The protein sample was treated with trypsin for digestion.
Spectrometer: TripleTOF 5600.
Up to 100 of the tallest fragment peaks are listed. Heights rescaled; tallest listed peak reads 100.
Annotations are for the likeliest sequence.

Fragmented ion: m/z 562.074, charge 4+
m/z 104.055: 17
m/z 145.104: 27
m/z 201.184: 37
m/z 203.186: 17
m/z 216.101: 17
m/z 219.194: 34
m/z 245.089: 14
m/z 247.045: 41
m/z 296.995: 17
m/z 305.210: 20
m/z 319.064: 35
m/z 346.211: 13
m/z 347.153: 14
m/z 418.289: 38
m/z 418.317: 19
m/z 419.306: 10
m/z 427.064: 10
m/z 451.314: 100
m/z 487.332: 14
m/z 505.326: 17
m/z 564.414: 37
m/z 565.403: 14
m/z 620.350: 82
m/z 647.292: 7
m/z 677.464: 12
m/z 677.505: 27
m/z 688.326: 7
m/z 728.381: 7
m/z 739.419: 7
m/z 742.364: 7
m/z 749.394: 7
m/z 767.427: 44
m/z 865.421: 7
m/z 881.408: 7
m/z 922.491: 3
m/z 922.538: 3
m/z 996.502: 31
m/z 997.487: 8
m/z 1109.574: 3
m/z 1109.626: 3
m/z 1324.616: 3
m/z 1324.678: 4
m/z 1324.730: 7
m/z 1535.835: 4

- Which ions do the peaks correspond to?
  451.314 = y1; 620.350 = b3; 767.427 = b4; 418.289 = b1; 996.502 = b6; 305.210 = cleaved tag; 104.055 = imm M; 505.326 = b2; 1324.678 = b9; 1109.574 = b7

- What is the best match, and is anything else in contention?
  1) [+304.2054]-LSDFNDITNMLLLK[+304.2054]	confident, 99%

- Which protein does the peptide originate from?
  DNA-dependent protein kinase catalytic subunit (PRKDC, P78527), residues 3656 to 3669.

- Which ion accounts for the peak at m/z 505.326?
  The peak at m/z 505.326 is b2: the first 2 residues (LS), charge 1+.

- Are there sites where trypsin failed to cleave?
  Missed cleavages: none.

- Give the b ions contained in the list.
  b1, b2, b3, b4, b6, b7 and b9.